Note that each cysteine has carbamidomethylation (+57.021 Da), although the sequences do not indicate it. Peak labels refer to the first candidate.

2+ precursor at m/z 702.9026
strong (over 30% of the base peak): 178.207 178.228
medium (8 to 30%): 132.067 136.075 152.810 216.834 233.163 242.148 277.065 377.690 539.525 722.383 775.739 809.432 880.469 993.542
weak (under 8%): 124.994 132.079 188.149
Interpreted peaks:
- 722.383: y5
- 809.432: y6
- 880.469: y7
- 993.542: y8
Peptide candidates:
  GLLQLASK[GG]GFTR [probable]
Formula: C62H105N19O18
Species: Homo sapiens
Order not shown by the fragments: G1-Q4, K8-R12

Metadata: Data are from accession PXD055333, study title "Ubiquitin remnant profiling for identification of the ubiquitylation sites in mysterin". The specimen is from Homo sapiens. Conditions of this sample: strain: HEK293T; material: cells; genotype: mysterin RZ finger mutant (H4509A) overexpression; extract: K-ε-GG ubiquitin remnant peptide enrichment. The proteins underwent trypsin digestion. Fragmentation: HCD; instrument: Orbitrap Fusion Lumos.